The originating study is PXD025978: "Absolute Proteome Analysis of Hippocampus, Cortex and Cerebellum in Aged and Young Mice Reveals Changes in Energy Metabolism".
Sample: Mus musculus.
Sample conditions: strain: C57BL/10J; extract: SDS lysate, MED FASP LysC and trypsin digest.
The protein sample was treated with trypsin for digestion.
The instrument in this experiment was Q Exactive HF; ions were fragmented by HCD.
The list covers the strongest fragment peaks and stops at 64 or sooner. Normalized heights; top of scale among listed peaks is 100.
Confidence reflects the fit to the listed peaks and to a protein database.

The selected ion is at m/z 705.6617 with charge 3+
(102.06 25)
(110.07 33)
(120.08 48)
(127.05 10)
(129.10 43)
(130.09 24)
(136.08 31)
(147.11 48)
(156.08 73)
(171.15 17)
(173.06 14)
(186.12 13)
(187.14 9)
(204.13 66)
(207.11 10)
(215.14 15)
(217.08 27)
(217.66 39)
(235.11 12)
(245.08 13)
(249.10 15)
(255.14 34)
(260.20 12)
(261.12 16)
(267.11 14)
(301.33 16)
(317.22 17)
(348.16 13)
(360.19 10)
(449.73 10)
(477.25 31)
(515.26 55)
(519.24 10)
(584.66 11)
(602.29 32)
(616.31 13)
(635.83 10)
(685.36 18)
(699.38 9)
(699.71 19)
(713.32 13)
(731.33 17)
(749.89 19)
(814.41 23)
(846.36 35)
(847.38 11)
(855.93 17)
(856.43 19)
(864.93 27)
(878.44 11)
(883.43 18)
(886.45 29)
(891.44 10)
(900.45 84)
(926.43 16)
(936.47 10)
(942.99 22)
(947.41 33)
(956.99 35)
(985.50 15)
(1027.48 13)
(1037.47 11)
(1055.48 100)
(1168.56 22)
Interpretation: GDSSIRYFEITDESPYVH
ID confidence: firm
PTMs: none
Precursor error: +1.9 ppm
Share of listed intensity explained: 42%
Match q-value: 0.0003
Source protein: Coronin-1C (Coro1c, Q9WUM4)
Species: Mus musculus
Precursor neutral mass: 2113.963 Da
Specificity: one end was not made by the enzyme
Residues whose order the peaks leave open: G1-D2, S3-R6, Y7-F8, P15-Y16
Identified fragments:
(102.06 25) [E immonium]
(110.07 33) [H immonium]
(120.08 48) [F immonium]
(127.05 10) [?]
(129.10 43) [?]
(130.09 24) [?]
(136.08 31) [Y immonium]
(147.11 48) [?]
(156.08 73) [y_1]
(171.15 17) [?]
(173.06 14) [b_2]
(186.12 13) [?]
(187.14 9) [?]
(204.13 66) [?]
(207.11 10) [?]
(215.14 15) [?]
(217.08 27) [?]
(217.66 39) [?]
(235.11 12) [?]
(245.08 13) [?]
(249.10 15) [?]
(255.14 34) [y_2]
(260.20 12) [?]
(261.12 16) [?]
(267.11 14) [?]
(301.33 16) [?]
(317.22 17) [?]
(348.16 13) [int(SPY)]
(360.19 10) [int(PYV)]
(449.73 10) [?]
(477.25 31) [?]
(515.26 55) [y_4]
(519.24 10) [b_9-H2O++]
(584.66 11) [?]
(602.29 32) [y_5]
(616.31 13) [b_6]
(635.83 10) [?]
(685.36 18) [?]
(699.38 9) [?]
(699.71 19) [?]
(713.32 13) [y_6-H2O]
(731.33 17) [y_6]
(749.89 19) [?]
(814.41 23) [?]
(846.36 35) [y_7]
(847.38 11) [?]
(855.93 17) [?]
(856.43 19) [?]
(864.93 27) [?]
(878.44 11) [?]
(883.43 18) [?]
(886.45 29) [?]
(891.44 10) [?]
(900.45 84) [?]
(926.43 16) [b_8]
(936.47 10) [?]
(942.99 22) [?]
(947.41 33) [y_8]
(956.99 35) [?]
(985.50 15) [?]
(1027.48 13) [a_9]
(1037.47 11) [b_9-H2O]
(1055.48 100) [b_9]
(1168.56 22) [b_10]